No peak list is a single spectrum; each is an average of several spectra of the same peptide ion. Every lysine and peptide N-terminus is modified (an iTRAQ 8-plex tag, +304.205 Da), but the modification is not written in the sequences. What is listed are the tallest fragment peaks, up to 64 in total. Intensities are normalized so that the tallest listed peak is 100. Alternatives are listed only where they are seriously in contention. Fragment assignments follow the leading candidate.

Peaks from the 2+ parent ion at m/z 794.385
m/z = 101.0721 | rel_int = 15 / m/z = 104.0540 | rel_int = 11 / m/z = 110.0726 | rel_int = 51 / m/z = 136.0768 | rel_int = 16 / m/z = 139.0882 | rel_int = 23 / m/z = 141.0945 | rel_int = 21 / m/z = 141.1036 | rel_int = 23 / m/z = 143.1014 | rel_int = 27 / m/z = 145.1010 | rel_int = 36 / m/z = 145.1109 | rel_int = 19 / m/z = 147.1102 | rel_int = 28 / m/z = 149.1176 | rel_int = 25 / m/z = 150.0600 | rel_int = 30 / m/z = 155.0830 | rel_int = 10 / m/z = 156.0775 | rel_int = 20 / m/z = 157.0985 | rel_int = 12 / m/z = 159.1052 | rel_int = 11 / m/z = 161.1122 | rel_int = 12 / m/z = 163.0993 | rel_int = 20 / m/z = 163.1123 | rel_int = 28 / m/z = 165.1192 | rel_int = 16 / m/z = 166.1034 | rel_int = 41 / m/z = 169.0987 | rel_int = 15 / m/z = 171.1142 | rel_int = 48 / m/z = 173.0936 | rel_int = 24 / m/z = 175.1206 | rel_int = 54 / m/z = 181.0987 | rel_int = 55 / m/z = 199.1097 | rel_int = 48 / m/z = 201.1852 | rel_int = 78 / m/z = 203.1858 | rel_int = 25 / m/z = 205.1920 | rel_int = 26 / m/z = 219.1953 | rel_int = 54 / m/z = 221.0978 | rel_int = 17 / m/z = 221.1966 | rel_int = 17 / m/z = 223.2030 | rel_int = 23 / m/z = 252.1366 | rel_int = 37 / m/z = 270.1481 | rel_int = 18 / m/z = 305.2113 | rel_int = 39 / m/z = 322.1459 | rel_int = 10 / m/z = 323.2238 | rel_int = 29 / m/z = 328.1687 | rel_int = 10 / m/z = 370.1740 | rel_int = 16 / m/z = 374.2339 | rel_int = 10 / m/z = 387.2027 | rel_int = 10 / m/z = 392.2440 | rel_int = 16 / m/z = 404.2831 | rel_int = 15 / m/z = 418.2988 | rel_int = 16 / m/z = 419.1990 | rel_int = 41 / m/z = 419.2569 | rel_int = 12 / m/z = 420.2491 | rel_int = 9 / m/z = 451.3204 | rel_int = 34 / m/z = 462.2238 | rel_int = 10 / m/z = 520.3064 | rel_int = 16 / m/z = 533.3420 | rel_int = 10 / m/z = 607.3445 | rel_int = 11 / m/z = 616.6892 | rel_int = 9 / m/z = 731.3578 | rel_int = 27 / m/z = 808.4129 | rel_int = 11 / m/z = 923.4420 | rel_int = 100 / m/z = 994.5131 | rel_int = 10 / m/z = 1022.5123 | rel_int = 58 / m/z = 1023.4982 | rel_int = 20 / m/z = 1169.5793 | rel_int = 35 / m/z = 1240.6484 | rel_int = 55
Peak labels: y1 +M = 150.0600; y2 +A = 221.0978; y3 +T = 322.1459; y4 +P = 419.1990; b1 +S = 392.2440; b2 +Q = 520.3064; b3 +S = 607.3445; b5 +SN = 808.4129; b6 +D = 923.4420; b7 +V = 1022.5123; b8 +F = 1169.5793; a7 = 994.5131; internal PTA-H2O = 252.1366; internal PTA = 270.1481; immonium Q = 101.0721; immonium M = 104.0540; whole tag = 305.2113
Proposed peptides:
#1 SQSSNDVFPTAM	very strong, 99%
Mods: only the fixed ones
Formula: C60[13C]7H106N17[15N]O24S
Bonds covered: 10 of 11
Protein match: Fumarate hydratase class II (fumC, P05042)
Residues: 137-148
Protein's organism: Escherichia coli
Order taken from the database: S4-N5

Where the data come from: The sample was obtained from Escherichia coli. These are HCD spectra.